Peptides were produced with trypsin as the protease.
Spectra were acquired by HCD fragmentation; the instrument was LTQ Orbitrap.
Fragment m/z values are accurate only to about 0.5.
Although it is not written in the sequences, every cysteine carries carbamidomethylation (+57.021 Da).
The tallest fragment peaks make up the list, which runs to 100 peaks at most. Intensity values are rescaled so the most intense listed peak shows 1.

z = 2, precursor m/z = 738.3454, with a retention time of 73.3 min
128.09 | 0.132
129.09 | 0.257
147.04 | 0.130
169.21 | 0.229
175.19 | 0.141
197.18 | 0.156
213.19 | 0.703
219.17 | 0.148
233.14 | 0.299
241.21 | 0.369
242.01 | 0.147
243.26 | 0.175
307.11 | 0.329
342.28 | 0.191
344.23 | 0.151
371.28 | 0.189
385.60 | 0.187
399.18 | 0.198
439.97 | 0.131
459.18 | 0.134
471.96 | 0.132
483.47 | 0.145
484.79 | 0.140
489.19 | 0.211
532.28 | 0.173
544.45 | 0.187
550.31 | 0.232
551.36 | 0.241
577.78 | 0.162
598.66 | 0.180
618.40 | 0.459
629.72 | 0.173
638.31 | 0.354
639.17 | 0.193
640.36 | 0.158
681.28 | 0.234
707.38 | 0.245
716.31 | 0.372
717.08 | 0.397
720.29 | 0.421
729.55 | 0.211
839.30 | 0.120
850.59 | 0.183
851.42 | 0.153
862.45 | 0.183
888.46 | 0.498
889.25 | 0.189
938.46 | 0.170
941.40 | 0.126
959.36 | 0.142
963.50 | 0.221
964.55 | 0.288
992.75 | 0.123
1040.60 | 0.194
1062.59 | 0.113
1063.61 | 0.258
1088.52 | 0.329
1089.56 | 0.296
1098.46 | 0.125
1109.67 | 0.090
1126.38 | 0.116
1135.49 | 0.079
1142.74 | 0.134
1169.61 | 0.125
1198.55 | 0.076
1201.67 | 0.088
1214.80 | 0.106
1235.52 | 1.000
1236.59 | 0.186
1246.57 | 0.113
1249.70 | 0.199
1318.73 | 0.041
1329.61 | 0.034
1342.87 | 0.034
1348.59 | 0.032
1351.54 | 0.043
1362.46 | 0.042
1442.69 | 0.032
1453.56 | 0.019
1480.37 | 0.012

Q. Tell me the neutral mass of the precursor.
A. Applying (m/z − 1.00728) × 2 yields 1474.676 Da.

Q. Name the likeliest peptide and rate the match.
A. (+26.02)-TIFAEHISDECK
Confidence in the match: fairly confident

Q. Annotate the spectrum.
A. 147.04 (y1), 307.11 (y2), 551.36 (y4), 638.31 (y5), 888.46 (y7), 1088.52 (y9), 1235.52 (y10), 618.40 (y10++), 1348.59 (y11), 128.09 (b1), 241.21 (b2), 459.18 (b4), 1040.60 (b9), 1169.61 (b10), 1329.61 (b11), 129.09 (y1-H2O), 707.38 (b6-H2O), 213.19 (a2), 729.55 (parent-H2O++), 639.17 (y5 iso1), 1236.59 (y10 iso1)

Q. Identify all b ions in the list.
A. b1, b2, b4, b9, b10 and b11.

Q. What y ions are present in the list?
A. y1, y2, y4, y5, y7, y9, y10 and y11.

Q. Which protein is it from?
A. Large ribosomal subunit protein uL3 (rpl3, Q6Q418), residues 104 to 115.

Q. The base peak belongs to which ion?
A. The ion y10 gives the peak at m/z 1235.52; it corresponds to the last 10 residues (FAEHISDECK), charge 1+.